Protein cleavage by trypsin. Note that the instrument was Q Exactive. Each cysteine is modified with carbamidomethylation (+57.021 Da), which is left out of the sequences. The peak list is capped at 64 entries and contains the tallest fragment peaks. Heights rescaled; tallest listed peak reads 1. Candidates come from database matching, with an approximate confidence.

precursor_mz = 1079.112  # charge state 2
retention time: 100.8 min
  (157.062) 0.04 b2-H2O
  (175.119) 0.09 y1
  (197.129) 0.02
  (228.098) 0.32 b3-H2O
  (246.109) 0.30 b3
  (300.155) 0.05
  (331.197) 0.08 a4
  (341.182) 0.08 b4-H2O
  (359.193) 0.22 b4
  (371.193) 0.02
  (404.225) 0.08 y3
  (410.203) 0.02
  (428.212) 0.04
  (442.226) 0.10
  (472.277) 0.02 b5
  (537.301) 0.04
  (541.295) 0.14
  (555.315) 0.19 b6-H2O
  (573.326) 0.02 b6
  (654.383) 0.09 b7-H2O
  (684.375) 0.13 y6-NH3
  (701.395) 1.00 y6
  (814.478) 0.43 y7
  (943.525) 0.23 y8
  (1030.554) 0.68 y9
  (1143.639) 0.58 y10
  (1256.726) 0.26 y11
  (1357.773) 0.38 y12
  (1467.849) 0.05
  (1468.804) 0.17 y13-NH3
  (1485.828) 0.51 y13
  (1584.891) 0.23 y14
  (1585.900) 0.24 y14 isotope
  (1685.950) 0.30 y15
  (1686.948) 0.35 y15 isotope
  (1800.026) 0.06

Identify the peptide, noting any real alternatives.
SSALLTVQTLLSELPSLQTR
Probability correct: 99%

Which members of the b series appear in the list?
b3, b4, b5 and b6.

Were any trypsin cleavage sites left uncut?
No missed sites.

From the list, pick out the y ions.
y1, y3, y6, y7, y8, y9, y10, y11, y12, y13, y14 and y15.